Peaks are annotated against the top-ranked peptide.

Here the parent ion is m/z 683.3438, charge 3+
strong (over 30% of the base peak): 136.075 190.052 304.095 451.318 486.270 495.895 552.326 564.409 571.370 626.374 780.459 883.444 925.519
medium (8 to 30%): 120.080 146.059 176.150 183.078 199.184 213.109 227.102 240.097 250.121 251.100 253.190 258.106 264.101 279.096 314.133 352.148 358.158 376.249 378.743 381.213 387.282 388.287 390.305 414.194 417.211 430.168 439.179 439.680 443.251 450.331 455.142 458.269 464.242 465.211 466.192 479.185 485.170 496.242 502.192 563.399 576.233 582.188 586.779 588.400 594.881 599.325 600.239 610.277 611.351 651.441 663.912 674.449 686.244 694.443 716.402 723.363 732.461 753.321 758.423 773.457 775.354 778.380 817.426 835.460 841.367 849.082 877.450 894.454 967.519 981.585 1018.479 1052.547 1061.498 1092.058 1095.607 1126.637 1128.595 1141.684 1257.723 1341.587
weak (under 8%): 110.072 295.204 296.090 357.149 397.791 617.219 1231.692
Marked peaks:
- 451.318: y1
- 486.270: y5^2
- 1231.692: y7
- 716.402: y9^2
- 190.052: b1
- 304.095: b2
- 617.219: b5
- 240.097: b2-CH4SO
- 466.192: b4-CH4SO
- 686.244: b6-H2O
- 314.133: int(PES)
- 358.158: int(IED)
- 120.080: imm F
- 136.075: imm Y
Top hit: (ac)-M(ox)NPESSIFIEDYLK(tmtpro) (confidence 99%)
Precursor mass error: -2.4 ppm; Intensity explained: 23%; Backbone bonds with an ion: 6 of 13; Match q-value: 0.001; Protein match: Apolipoprotein L2 (APOL2, Q9BQE5); Location: 1-14; Protein's organism: Homo sapiens; Measured neutral mass: 2047.010 Da

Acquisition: Species sampled: Homo sapiens. Sample conditions: run type: fraction series; material: spinal cord tissue; extract: high-pH reversed-phase peptide fraction; fraction: 62. Digest: trypsin. Acquired on Orbitrap Astral with HCD.